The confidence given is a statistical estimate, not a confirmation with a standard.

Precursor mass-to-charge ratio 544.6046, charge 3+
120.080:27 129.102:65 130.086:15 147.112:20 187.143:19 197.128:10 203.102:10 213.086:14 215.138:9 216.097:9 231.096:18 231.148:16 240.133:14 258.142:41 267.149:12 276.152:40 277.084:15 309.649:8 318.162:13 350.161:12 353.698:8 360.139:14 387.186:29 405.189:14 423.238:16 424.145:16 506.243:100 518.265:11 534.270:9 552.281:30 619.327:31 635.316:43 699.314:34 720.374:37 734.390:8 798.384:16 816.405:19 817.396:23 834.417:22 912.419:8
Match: KFFEM[Oxidation]VNTITEEK (prob. 0.99)
Explained intensity: 86%; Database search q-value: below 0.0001; Source protein: mitogen-activated protein kinase kinase kinase (MAP3K5, A0A8C0M897); Measured neutral mass: 1630.792 Da
Annotated peaks:
  147.112 y1 +K
  276.152 y2 +E
  203.102 y3++ +E
  506.243 y4 +T
  619.327 y5 +I
  720.374 y6 +T
  834.417 y7 +N
  423.238 b3 +KFF
  552.281 b4 +E
  699.314 b5 +M[Oxidation]
  350.161 b5++
  798.384 b6 +V
  912.419 b7 +N
  129.102 y1-H2O
  130.086 y1-NH3
  258.142 y2-H2O
  387.186 y3-H2O
  816.405 y7-H2O
  817.396 y7-NH3
  534.270 b4-H2O
  635.316 b5-CH4SO
  187.143 internal-TI-CO
  197.128 internal-TI-H2O
  213.086 internal-TE-H2O
  215.138 internal-TI
  216.097 internal-NT
  231.096 internal-TE
  277.084 internal-EM[Oxidation]
  360.139 internal-TEE
  120.080 immonium F

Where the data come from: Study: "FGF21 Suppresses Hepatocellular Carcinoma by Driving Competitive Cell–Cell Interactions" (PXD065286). Derived from Canis lupus familiaris. The study asks how oncogenic hepatocytes trigger cell competition through FGF21, and whether S-nitrosylation of ASK1 drives this. This proteomics run maps S-nitrosylated cysteines on FLAG-tagged canine ASK1 from MDCK cells after tetracycline-induced Scrib knockdown. Sample conditions: strain: MDCK; material: cells; genotype: FLAG-tagged ASK1 stable expression with tetracycline-inducible Scrib shRNA; extract: biotin switch, anti-FLAG immunoprecipitation of ASK1, trypsin digest. The digest was prepared with trypsin. For these measurements the instrument was Q Exactive.